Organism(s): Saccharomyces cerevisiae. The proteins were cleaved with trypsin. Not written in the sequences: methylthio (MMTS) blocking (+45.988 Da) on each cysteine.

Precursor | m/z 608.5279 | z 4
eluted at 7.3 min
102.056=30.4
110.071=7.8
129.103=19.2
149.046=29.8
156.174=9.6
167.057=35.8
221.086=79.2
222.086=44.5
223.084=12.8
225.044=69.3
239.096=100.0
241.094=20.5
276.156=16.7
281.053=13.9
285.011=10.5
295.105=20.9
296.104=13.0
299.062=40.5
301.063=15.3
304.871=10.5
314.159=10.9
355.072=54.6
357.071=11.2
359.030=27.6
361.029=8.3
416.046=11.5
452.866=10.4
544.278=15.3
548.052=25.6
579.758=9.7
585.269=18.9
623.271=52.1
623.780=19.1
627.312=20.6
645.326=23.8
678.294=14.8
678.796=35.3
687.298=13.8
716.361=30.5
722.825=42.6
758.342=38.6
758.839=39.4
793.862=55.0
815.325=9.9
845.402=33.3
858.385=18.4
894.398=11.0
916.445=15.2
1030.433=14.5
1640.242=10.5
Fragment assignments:
| m/z | ion |
|---|---|
| 102.056 | immonium E |
| 110.071 | immonium H |
| 129.103 | y1-H2O |
| 276.156 | y2 |
| 314.159 | b6-H2O++ |
| 544.278 | b5 |
| 579.758 | y11++ |
| 585.269 | y5 |
| 623.271 | y12++ |
| 627.312 | b6-H2O |
| 645.326 | b6 |
| 678.294 | y13-H2O++ |
| 678.796 | y13-NH3++ |
| 687.298 | y13++ |
| 716.361 | b7 |
| 722.825 | y14++ |
| 758.342 | y15++ |
| 758.839 | y15++ isotope |
| 793.862 | y16++ |
| 815.325 | y7 |
| 845.402 | b8 |
| 858.385 | y17++ |
| 916.445 | b9 |
Interpretation: KNDSVTAEAAAQSGASKDDHGDEK, secure
Modifications: none | Molecular formula: C96H155N31O43 | Calculated monoisotopic mass: 2430.0895 Da | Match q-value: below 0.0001 | Organism: Saccharomyces cerevisiae | Residues the ladder does not order: K1-V5, G14-K17, H20-D22, E23-K24